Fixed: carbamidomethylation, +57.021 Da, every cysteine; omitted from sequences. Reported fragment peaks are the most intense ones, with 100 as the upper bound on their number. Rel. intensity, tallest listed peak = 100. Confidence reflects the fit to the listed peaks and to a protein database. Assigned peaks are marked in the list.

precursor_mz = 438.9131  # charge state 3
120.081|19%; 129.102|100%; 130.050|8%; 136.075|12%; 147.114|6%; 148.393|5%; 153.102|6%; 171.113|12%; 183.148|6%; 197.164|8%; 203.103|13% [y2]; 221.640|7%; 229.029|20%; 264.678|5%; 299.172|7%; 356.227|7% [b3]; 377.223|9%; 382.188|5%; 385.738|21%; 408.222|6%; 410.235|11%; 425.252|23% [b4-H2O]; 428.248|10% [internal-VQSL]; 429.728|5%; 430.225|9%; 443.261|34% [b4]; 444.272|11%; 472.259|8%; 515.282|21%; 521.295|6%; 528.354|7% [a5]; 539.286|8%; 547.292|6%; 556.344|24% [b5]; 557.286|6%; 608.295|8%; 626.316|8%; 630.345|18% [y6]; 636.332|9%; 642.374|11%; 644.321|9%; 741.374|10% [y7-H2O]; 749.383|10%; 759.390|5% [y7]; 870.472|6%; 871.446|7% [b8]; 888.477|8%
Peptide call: KVQSLEGEKLSP, probability 0.99
Elemental formula: C57H99N15O20
Calculated monoisotopic mass: 1313.7191 Da
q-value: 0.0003
Source protein: Microtubule-associated protein 1B (MAP1B, P46821)
Location: 1769-1780
Protein's organism: Homo sapiens
Neutral mass: 1313.717 Da
Residues the ladder does not order: K1-Q3, G7-E8, K9-L10, S11-P12

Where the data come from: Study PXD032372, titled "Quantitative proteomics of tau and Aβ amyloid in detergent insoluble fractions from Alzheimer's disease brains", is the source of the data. The specimen is from Homo sapiens. Experimental condition: material: frontal cortex; clinical group: Alzheimer's disease. Enzymatic digestion was performed using Lys-N. Fragmentation: HCD; instrument: Orbitrap Eclipse.